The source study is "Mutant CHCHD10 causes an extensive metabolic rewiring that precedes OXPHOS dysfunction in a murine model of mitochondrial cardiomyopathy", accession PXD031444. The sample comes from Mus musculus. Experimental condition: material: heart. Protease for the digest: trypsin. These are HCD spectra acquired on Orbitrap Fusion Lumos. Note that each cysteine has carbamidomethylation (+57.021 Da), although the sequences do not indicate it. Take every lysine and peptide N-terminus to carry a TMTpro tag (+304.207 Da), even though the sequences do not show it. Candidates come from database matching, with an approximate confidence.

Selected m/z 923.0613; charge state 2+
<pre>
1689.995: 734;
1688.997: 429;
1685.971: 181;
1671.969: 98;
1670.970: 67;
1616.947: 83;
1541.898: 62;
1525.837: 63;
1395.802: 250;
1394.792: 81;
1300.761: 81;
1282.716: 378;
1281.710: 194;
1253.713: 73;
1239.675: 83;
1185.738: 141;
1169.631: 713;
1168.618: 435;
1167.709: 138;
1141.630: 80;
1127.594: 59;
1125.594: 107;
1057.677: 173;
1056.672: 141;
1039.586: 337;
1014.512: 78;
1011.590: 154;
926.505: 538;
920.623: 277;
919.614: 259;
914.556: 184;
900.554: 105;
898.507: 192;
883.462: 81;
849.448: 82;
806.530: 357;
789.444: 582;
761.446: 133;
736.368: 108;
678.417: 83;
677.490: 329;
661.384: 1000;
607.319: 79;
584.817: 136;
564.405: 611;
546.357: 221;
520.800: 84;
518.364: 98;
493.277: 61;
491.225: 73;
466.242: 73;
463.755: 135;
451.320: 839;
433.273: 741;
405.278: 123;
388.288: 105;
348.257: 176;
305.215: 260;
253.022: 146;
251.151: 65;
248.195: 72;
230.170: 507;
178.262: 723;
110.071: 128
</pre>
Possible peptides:
#1 QLDQHLEILK, 0.99
PTMs: only the fixed ones | Formula: C71[13C]14H143N17[15N]4O23 | Calculated mass: 1844.1017 Da | Error: +3.4 ppm | Bonds covered: 9 of 9 | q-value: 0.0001 | Stretches of unproven order: none
Annotation: imm(H) at 110.071, internal HL at 251.151, tag ion at 305.215, a1 at 405.278, b1 at 433.273, y1 at 451.320, b5^2 at 463.755, internal HLEI at 493.277, a2 at 518.364, b2 at 546.357, y2 at 564.405, b7^2 at 584.817, b3 at 661.384, y3 at 677.490, a4 at 761.446, b4 at 789.444, y4 at 806.530, a5 at 898.507, y5 at 919.614, y5 13C at 920.623, b5 at 926.505, a6 at 1011.590, b6 at 1039.586, y6 at 1056.672, y6 13C at 1057.677, y7-NH3 at 1167.709, b7 at 1168.618, a8 at 1253.713, b8 at 1281.710, b9 at 1394.792, y9-NH3 at 1395.802